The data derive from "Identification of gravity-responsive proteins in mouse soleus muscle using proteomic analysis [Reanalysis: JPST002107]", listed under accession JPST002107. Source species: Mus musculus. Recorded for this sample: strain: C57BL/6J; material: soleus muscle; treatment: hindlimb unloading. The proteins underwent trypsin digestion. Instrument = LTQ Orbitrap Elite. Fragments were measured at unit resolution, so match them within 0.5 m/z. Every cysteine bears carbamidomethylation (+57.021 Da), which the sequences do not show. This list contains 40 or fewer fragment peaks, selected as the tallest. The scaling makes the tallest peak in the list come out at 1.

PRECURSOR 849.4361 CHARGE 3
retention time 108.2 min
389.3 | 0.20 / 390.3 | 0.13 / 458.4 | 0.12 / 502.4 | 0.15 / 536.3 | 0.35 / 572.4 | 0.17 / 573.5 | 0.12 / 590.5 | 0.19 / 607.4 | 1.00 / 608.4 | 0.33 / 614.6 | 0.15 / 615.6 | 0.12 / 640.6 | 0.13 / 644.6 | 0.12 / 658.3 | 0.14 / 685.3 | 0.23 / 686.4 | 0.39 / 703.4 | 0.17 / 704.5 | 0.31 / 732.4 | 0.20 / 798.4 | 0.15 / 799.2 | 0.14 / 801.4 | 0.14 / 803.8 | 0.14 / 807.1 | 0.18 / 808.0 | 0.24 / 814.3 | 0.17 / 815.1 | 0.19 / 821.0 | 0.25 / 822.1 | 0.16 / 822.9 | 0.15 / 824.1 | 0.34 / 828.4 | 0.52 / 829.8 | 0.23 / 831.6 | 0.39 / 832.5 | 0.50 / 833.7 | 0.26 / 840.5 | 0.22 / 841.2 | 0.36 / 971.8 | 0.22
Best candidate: (+43.01)-MSVTQNQKNKEVEIDWALIEK
Posterior probability: 35%
Alternatives: -
Measured neutral mass: 2545.286 Da
Fragment annotation:
y3	389.3
y4	502.4
b5-H2O	572.4
b5	590.5
b6-H2O	686.4
b6	704.5
b7	832.5
b7+i	833.7